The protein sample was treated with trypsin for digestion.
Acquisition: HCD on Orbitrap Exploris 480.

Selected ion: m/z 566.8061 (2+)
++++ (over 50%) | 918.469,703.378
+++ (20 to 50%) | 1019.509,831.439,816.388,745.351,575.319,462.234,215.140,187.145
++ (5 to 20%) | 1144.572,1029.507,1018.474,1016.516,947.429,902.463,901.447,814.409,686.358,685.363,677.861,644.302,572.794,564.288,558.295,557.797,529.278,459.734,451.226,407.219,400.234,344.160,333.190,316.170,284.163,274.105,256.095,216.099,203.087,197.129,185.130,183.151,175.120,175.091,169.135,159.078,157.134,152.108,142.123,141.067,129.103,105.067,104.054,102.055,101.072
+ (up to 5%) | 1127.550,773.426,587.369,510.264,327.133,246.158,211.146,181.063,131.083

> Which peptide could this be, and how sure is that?
  LTSQQIESAR | 0.99

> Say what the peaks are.
y1 at 175.120, y2 at 246.158, y3 at 333.190, y4 at 462.234, y5 at 575.319, y6 at 703.378, y7 at 831.439, y8 at 918.469, y8^2 at 459.734, y9^2 at 510.264, b2 at 215.140, b5 at 558.295, y6-H2O at 685.363, y6-NH3 at 686.358, y7-NH3 at 814.409, y7-H2O^2 at 407.219, y8-NH3 at 901.447, y8-NH3^2 at 451.226, b2-H2O at 197.129, b3-H2O at 284.163, a2 at 187.145, precursor-H2O^2 at 557.797, internal-SA-CO at 131.083, internal-SA-H2O at 141.067, internal-SA at 159.078, internal-SQ at 216.099, internal-SQQ at 344.160, immonium Q at 101.072, immonium E at 102.055
Probable co-eluting peptide: LAMATDEPQR (2+), giving b2 at 185.130, b3 at 316.170, y3 at 400.234, y4 at 529.278, y5 at 644.302, y6 at 745.351, y7 at 816.388, y8 at 947.429, y9 at 1018.474